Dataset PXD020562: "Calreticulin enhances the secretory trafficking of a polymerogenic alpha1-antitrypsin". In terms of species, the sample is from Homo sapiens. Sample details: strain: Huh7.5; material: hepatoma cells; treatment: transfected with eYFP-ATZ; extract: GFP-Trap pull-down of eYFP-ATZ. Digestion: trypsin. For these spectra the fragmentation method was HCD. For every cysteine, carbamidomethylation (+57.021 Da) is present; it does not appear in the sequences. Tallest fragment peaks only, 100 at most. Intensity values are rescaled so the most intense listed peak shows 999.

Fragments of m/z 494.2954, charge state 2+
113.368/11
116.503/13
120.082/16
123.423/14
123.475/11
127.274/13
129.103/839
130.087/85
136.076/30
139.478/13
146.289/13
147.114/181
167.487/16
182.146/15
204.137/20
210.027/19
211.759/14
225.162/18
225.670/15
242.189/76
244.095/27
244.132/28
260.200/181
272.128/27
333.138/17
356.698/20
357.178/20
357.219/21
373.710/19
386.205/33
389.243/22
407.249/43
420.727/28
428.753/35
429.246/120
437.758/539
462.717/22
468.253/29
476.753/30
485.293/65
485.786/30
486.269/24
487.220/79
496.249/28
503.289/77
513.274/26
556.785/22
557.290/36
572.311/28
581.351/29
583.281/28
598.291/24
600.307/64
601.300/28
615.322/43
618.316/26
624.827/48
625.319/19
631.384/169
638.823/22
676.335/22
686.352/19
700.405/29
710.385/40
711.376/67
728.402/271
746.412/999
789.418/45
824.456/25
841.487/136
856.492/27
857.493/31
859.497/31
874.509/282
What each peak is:
  147.114 y1 +K
  260.200 y2 +L
  389.243 y3 +E
  503.289 y4 +N
  631.384 y5 +K
  746.412 y6 +D
  373.710 y6++
  874.509 y7 +K
  437.758 y7++
  242.189 b2 +IK
  357.219 b3 +D
  728.402 b6 +KNE
  841.487 b7 +L
  129.103 y1-H2O
  130.087 y1-NH3
  856.492 y7-H2O
  428.753 y7-H2O++
  429.246 y7-NH3++
  225.162 b2-NH3
  581.351 b5-H2O
  710.385 b6-H2O
  711.376 b6-NH3
  824.456 b7-NH3
  700.405 a6
  485.293 precursor-H2O++
  485.786 precursor-NH3++
  244.095 internal NE
  244.132 internal KD
  357.178 internal NEL
  486.269 internal KDKN
  487.220 internal DKNE
Candidates: {"IKDKNELK": "99%"}
Modifications: none
Chemical formula: C43H78N12O14
Calculated monoisotopic mass: 986.5760 Da
Error: +0.2 ppm
Intensity explained: 81%
Source protein: Unconventional myosin-Ib (MYO1B, O43795)